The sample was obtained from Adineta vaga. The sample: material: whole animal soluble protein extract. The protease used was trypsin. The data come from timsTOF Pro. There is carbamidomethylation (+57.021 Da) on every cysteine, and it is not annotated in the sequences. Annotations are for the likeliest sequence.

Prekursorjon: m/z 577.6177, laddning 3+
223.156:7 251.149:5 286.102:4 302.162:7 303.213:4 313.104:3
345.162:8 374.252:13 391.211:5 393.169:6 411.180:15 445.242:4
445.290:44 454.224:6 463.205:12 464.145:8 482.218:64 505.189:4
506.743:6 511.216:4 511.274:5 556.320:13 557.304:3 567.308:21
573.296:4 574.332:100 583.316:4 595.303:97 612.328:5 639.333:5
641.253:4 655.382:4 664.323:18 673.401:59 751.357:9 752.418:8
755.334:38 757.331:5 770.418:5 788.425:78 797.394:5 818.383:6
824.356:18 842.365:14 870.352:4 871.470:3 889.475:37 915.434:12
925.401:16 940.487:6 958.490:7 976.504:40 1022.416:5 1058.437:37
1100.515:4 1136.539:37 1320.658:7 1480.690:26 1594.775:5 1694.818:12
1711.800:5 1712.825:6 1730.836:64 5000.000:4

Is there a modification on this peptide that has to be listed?
No, there is none to report.

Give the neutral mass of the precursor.
The expression (m/z − 1.00728) × 3 evaluates to 1729.831 Da.

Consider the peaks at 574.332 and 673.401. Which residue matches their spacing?
The step is 99.069; valine (V) has residue mass 99.068 and matches it.

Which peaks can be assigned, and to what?
223.156 → a2
251.149 → b2
303.213 → y2
345.162 → ICA internal
374.252 → y3
393.169 → b3-H2O
411.180 → b3
445.242 → y8²⁺
445.290 → y4
454.224 → a4
463.205 → b8-H2O²⁺
464.145 → CSTD internal
482.218 → b4
505.189 → CAIC internal
556.320 → y5-H2O
557.304 → y5-NH3
567.308 → a5
574.332 → y5
595.303 → b5
655.382 → y6-H2O
673.401 → y6
755.334 → b6
770.418 → y7-H2O
788.425 → y7
797.394 → y14²⁺
824.356 → b7-H2O
842.365 → b7
871.470 → y8-H2O
889.475 → y8
925.401 → b8-H2O
958.490 → y9-H2O
976.504 → y9
1058.437 → b9
1136.539 → y10
1320.658 → y12
1480.690 → y13
1730.836 → parent

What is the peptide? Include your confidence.
HICAICSTDVEAAKR
Confidence in the match: high
Alternative assignments: -

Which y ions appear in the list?
y2, y3, y4, y5, y6, y7, y8, y9, y10, y12, y13 and y14.